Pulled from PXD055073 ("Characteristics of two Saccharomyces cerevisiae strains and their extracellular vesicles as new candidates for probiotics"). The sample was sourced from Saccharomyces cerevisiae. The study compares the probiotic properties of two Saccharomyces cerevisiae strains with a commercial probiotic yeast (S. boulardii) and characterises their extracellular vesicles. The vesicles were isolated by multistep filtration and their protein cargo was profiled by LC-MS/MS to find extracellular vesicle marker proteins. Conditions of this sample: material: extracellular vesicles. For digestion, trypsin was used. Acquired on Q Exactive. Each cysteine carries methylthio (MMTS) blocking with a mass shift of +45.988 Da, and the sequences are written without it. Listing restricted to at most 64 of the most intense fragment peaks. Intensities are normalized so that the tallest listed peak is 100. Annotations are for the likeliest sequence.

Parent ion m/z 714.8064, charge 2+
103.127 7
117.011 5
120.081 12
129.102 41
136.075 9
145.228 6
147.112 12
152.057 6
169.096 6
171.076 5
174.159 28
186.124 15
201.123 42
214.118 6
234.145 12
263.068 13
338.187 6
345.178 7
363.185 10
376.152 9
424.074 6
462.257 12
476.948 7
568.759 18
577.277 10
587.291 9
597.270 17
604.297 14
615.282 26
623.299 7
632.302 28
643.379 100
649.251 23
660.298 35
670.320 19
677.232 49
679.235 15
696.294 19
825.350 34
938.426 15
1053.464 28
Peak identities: y(1)-H2O+ at 129.102, y(1)+ at 147.112, a(2)+ at 201.123, y(2)+ at 234.145, y(3)-H2O+ at 345.178, y(3)+ at 363.185, b(3)+ at 376.152, y(4)+ at 462.257, y(7)+ at 825.350, y(8)+ at 938.426, y(9)+ at 1053.464
Candidate: DLM(+15.99)DLCDVVESK
Estimated probability: 99%
Modifications: oxidation on M3 | Calculated monoisotopic mass: 1427.5982 Da | Mass error: +0.0 ppm | Backbone bonds with an ion: 7 of 11 | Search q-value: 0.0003 | From protein: DNA-directed RNA polymerases I and III subunit RPAC2 (RPC19, P28000) | Species: Saccharomyces cerevisiae